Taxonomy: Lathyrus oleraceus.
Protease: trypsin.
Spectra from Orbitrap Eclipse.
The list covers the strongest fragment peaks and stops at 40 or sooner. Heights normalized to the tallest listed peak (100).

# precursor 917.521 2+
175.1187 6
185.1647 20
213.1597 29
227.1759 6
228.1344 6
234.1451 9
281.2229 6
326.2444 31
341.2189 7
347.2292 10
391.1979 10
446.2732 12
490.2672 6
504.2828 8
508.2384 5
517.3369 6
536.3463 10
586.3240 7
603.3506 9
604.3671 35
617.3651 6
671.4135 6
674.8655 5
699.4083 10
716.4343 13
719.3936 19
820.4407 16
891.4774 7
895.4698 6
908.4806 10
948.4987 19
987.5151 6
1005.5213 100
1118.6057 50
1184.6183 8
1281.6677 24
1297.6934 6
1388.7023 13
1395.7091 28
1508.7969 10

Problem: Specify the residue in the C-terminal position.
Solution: Lysine, i.e. K.

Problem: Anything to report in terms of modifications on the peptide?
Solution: Yes. Modification list: deamidation on N12.

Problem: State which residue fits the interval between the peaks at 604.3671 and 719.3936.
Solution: The separation is 115.0265, consistent with asparagine (N) with deamidation at residue mass 115.0269.

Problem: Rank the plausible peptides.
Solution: VLLLNYIGGATN[+0.9840]SGILSK - firm

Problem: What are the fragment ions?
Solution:
185.1647  a2
213.1597  b2
227.1759  int(LL)
228.1344  int(LN)
234.1451  y2
326.2444  b3
341.2189  int(LLN)
347.2292  y3
391.1979  int(LNY)
504.2828  int(LLNY)
517.3369  y5
536.3463  b5-17
604.3671  y6
699.4083  b6-17
716.4343  b6
719.3936  y7
820.4407  y8
891.4774  y9
948.4987  y10
987.5151  y11-18
1005.5213  y11
1118.6057  y12
1281.6677  y13
1395.7091  y14
1508.7969  y15